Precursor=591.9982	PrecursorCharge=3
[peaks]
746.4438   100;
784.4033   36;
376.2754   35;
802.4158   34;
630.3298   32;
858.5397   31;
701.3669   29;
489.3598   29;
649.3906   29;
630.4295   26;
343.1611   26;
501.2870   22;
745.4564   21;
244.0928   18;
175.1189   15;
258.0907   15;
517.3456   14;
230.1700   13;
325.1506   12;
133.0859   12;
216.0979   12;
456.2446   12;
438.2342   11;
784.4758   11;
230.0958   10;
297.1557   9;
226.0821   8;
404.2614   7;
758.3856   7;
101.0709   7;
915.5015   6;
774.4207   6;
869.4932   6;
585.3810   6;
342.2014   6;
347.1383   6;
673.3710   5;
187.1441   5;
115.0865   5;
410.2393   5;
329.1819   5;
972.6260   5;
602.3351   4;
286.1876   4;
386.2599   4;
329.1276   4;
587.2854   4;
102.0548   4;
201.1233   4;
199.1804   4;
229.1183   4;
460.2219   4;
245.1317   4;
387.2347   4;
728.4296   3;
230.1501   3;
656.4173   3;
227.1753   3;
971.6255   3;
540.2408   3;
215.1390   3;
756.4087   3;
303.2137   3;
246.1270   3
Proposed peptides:
1) ENVIMSQILPC(+57.02)IK(+229.16), probability 99%
Modifications: carbamidomethylation on C11 and a TMT 6/10/11-plex tag on K13
Formula: C75[13C]4H137N18[15N]O22S2
Calculated mass: 1772.9732 Da
Mass error: -0.2 ppm
Bond coverage: 8 of 12
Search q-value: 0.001
Source protein: Serine/threonine-protein phosphatase 2A 65 kDa regulatory subunit A alpha isoform (PPP2R1A, P30153)
Protein positions: 319-331
Protein's organism: Homo sapiens
Neutral mass: 1772.973 Da
Order taken from the database: E1-N2, S6-L9
Fragment ions: 376.2754 (y1) | 489.3598 (y2) | 649.3906 (y3) | 746.4438 (y4) | 244.0928 (b2) | 343.1611 (b3) | 456.2446 (b4) | 587.2854 (b5) | 728.4296 (y4-H2O) | 226.0821 (b2-H2O) | 325.1506 (b3-H2O) | 438.2342 (b4-H2O) | 102.0548 (a1) | 216.0979 (a2) | 329.1276 (int MSQ-H2O) | 329.1819 (int SQI) | 347.1383 (int MSQ) | 460.2219 (int IMSQ) | 101.0709 (imm. Q) | 230.1700 (cleaved tag)

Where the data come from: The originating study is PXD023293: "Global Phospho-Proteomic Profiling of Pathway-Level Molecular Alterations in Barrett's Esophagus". Organism of origin: Homo sapiens. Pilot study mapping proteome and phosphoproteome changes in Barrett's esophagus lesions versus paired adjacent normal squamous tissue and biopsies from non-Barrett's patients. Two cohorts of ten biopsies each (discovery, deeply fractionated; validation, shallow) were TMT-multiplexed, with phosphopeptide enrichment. Recorded for this sample: material: esophageal biopsy; multiplexed: Barrett's esophagus, paired adjacent normal and non-Barrett's control biopsies. Digestion of the proteins employed trypsin. These spectra were measured on Q Exactive HF-X. Where isotope peaks gave a fragment's charge, it was converted to its singly charged m/z.